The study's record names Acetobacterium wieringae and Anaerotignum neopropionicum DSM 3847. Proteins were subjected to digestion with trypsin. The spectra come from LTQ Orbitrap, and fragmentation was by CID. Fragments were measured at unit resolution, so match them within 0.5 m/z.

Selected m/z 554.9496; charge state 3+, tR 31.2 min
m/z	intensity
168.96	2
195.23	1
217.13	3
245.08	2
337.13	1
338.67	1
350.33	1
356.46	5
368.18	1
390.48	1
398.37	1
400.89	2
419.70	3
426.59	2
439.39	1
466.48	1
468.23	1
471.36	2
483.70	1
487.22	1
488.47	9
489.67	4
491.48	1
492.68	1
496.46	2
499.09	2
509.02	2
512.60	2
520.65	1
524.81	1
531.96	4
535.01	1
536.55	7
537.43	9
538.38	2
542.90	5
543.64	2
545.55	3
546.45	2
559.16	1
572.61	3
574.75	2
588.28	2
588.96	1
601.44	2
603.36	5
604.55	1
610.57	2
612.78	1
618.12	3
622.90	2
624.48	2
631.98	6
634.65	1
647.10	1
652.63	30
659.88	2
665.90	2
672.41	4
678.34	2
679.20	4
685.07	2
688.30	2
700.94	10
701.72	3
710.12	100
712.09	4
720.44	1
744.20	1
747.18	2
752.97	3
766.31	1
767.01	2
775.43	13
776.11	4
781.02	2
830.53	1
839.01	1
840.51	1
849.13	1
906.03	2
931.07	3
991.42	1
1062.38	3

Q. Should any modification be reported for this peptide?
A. Yes. Modification list: carbamidomethylation on C4.

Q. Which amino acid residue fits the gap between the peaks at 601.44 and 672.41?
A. The gap is 70.97, which matches alanine (A), residue mass 71.04.

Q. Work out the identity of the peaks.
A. 217.13 a2; 245.08 b2; 488.47 y4; 496.46 b8++; 531.96 b9++; 588.28 b10++; 601.44 y5; 631.98 b11++; 652.63 y11++; 672.41 y6; 700.94 y12-H2O++; 710.12 y12++; 775.43 y13++; 1062.38 b9

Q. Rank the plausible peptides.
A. LMDC(cam)GREEALSILR (0.99)